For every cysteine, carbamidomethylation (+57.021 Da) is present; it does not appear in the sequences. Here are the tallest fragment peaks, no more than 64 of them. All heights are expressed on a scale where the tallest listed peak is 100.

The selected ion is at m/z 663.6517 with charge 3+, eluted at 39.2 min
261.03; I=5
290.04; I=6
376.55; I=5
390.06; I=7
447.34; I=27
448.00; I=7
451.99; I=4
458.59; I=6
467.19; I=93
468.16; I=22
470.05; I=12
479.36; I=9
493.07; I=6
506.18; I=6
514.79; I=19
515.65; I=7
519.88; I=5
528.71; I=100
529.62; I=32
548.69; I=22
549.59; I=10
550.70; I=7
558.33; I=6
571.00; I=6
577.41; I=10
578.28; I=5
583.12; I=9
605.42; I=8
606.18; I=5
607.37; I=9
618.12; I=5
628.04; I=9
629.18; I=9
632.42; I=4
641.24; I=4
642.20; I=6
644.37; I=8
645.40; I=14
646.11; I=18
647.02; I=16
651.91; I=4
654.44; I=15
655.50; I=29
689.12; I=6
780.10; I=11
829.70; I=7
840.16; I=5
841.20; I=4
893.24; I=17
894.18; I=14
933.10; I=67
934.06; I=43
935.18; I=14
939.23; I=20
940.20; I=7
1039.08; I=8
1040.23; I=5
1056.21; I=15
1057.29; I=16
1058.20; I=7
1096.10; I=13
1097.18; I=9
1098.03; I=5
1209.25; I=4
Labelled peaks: 390.06 = y7++; 447.34 = b8++; 467.19 = y9++; 528.71 = b9++; 548.69 = y10++; 577.41 = b10++; 780.10 = b7+; 893.24 = b8+ or b16++; 933.10 = y9+; 934.06 = y9+ isotope; 1056.21 = b9+; 1096.10 = y10+; 1097.18 = y10+ isotope; 1209.25 = y11+
Shortlist: {"AHQICAVLYPGDTTEEGK": "90%"}
Calculated mass: 1987.9309 Da
Precursor mass error: +1.2 ppm
Explained intensity: 48%
Backbone bonds with an ion: 5 of 17
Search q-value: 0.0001
Observed mass: 1987.933 Da
Order not shown by the fragments: A1-V7, D12-K18

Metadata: Digested with trypsin. Fragmentation was done with CID. Fragment tolerance: 0.5 m/z.